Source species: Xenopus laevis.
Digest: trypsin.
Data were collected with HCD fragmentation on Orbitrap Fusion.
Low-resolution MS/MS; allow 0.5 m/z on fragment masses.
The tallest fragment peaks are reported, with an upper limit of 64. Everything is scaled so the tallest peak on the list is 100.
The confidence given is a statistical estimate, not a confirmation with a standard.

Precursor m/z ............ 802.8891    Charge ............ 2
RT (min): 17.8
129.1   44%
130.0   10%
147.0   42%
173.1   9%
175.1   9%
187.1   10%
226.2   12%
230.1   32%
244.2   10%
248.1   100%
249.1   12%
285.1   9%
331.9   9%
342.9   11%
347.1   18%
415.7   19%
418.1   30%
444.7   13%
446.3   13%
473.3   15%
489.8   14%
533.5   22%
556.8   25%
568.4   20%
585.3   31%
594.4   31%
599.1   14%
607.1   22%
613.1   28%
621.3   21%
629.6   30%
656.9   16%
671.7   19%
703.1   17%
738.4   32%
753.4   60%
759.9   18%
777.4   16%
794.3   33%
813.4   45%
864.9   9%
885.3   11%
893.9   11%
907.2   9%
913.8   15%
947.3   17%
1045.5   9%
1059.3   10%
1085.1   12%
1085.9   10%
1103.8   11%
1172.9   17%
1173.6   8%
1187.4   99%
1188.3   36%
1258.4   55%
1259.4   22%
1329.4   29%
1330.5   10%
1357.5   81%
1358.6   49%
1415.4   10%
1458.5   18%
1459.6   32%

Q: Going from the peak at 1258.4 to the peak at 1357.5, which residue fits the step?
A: The spacing of 99.1 matches valine (V), whose residue mass is 99.1.

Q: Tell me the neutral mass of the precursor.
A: With 1.00728 as the proton mass, (m/z − 1.00728) × 2 = 1603.764 Da.

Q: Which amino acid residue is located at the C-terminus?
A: K = lysine.

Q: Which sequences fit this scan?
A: GERLNQDQMDAVTK (confidence 99%)

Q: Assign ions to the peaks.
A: 129.1: y1-H2O; 147.0: y1; 187.1: b2; 248.1: y2; 342.9: b3; 347.1: y3; 418.1: y4; 533.5: y5; 594.4: b10++; 794.3: precursor-H2O++; 813.4: b7; 907.2: y8; 1187.4: b10; 1188.3: b10 iso1; 1258.4: b11; 1259.4: b11 iso1; 1357.5: b12; 1358.6: b12 iso1; 1458.5: b13

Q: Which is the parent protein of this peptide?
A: Cell cycle associated protein 1 S homeolog isoform X1 (caprin1.S, A0A8J0V3B9), residues 57 to 70; the same sequence is also encoded elsewhere (other genes: 4).

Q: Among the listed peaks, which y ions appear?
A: y1, y2, y3, y4, y5 and y8.

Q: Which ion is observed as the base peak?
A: The peak at m/z 248.1 is y2: the last 2 residues (TK), charge 1+.

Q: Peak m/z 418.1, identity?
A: m/z 418.1 is y4: the last 4 residues (AVTK), charge 1+.